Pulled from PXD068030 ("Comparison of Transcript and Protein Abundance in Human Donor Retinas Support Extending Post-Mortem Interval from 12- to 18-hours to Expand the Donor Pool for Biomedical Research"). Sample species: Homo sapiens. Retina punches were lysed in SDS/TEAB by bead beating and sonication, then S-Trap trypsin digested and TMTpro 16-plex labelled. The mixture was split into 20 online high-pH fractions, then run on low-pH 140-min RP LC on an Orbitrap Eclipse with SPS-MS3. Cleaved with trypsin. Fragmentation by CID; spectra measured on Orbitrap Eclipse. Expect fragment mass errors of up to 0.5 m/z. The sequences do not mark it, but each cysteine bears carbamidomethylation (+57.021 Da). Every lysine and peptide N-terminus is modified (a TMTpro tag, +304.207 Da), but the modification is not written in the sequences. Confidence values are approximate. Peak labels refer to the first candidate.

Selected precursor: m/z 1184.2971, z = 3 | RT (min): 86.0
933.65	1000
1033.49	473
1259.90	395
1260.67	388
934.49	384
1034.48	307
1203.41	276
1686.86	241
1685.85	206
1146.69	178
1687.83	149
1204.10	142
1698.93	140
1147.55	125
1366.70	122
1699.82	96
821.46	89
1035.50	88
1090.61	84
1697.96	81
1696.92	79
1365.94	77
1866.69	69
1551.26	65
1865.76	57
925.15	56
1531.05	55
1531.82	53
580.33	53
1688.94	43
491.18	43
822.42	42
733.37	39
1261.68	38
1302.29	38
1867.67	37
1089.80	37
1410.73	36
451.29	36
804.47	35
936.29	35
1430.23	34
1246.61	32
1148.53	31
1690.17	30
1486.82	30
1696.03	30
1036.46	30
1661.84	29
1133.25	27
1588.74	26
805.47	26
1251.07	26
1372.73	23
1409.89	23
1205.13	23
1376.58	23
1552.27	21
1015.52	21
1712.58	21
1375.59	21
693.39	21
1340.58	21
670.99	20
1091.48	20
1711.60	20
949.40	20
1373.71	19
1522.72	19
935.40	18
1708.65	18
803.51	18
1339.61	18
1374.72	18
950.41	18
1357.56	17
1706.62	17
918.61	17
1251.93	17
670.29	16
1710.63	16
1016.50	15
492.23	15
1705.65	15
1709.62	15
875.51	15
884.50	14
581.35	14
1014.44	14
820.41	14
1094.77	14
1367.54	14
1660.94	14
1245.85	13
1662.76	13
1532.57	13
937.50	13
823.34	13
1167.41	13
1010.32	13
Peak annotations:
451.29	y1
491.18	b2
492.23	b2 isotope
580.33	y2
581.35	y2 isotope
693.39	y3
733.37	b4
804.47	y4-NH3
821.46	y4
822.42	y4 isotope
933.65	b14++
1015.52	y6-H2O
1016.50	y6-H2O isotope
1033.49	y6
1034.48	y6 isotope
1146.69	y7 or b18++
1203.41	b19++
1259.90	b20++ or y8
1366.70	y21++
1372.73	y9
1373.71	y9 isotope
1409.89	y22++
1531.05	y24++
1685.85	y12
1686.86	y12 isotope
1865.76	b14
1866.69	b14 isotope
Proposed peptide: ADLESESFRPNLSDPSELLLPDQIEK
Match confidence: 0.99
Molecular formula: C144[13C]14H254N34[15N]4O53
Calculated monoisotopic mass: 3549.8700 Da
Intensity explained: 54%
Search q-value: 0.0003
Protein match: Oxidation resistance protein 1 (OXR1, Q8N573)
Position in protein: 697-722
Organism: Homo sapiens
Neutral mass: 3549.869 Da